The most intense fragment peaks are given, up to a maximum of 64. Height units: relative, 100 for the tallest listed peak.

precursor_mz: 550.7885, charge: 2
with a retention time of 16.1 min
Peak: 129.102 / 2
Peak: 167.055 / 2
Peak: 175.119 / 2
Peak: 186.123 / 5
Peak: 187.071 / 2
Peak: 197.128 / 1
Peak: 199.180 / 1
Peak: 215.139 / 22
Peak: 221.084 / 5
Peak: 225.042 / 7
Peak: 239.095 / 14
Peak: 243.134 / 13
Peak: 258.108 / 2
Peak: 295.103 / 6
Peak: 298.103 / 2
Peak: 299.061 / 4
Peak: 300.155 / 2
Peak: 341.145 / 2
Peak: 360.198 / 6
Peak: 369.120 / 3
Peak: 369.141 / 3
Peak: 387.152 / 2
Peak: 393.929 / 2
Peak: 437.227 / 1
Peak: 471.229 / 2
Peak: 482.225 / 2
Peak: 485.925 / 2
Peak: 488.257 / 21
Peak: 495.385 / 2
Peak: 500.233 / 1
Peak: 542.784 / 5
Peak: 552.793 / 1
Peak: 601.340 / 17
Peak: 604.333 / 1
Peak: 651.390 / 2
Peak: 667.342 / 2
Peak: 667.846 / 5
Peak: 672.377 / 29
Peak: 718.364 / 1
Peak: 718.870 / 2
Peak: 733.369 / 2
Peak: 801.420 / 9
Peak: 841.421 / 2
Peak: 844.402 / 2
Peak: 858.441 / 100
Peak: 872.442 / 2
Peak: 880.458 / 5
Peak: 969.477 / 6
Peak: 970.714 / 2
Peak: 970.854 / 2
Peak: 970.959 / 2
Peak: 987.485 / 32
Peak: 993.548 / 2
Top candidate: IEGEAIQANR, probability 0.99
Share of listed intensity explained: 73% | Backbone bonds with an ion: 8 of 9 | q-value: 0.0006 | Protein: TNase-like domain-containing protein (SS50377_16930, V6LHU4) | Residues: 698-707 | Organism: Spironucleus salmonicida | Residues whose order the peaks leave open: A8-N9
Peak assignments:
Peak: 129.102 / 2 unassigned
Peak: 167.055 / 2 unassigned
Peak: 175.119 / 2 y1
Peak: 186.123 / 5 unassigned
Peak: 187.071 / 2 int(EG)
Peak: 197.128 / 1 unassigned
Peak: 199.180 / 1 unassigned
Peak: 215.139 / 22 a2
Peak: 221.084 / 5 unassigned
Peak: 225.042 / 7 unassigned
Peak: 239.095 / 14 unassigned
Peak: 243.134 / 13 b2
Peak: 258.108 / 2 int(GEA)
Peak: 295.103 / 6 unassigned
Peak: 298.103 / 2 unassigned
Peak: 299.061 / 4 unassigned
Peak: 300.155 / 2 b3
Peak: 341.145 / 2 unassigned
Peak: 360.198 / 6 y3
Peak: 369.120 / 3 unassigned
Peak: 369.141 / 3 unassigned
Peak: 387.152 / 2 int(EGEA)
Peak: 393.929 / 2 unassigned
Peak: 437.227 / 1 unassigned
Peak: 471.229 / 2 y4-NH3
Peak: 482.225 / 2 b5-H2O
Peak: 485.925 / 2 unassigned
Peak: 488.257 / 21 y4
Peak: 495.385 / 2 unassigned
Peak: 500.233 / 1 b5
Peak: 542.784 / 5 unassigned
Peak: 552.793 / 1 unassigned
Peak: 601.340 / 17 y5
Peak: 604.333 / 1 unassigned
Peak: 651.390 / 2 unassigned
Peak: 667.342 / 2 unassigned
Peak: 667.846 / 5 unassigned
Peak: 672.377 / 29 y6
Peak: 718.364 / 1 unassigned
Peak: 718.870 / 2 unassigned
Peak: 733.369 / 2 unassigned
Peak: 801.420 / 9 y7
Peak: 841.421 / 2 y8-NH3
Peak: 844.402 / 2 unassigned
Peak: 858.441 / 100 y8
Peak: 872.442 / 2 unassigned
Peak: 880.458 / 5 unassigned
Peak: 969.477 / 6 y9-H2O
Peak: 970.714 / 2 unassigned
Peak: 970.854 / 2 unassigned
Peak: 970.959 / 2 unassigned
Peak: 987.485 / 32 y9
Peak: 993.548 / 2 unassigned

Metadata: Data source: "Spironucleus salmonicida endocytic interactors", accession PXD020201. The sample comes from Spironucleus salmonicida. Sample details: extract: native anti-HA co-immunoprecipitation eluate. The digestion used trypsin. What were the spectra measured on? Orbitrap Fusion Lumos.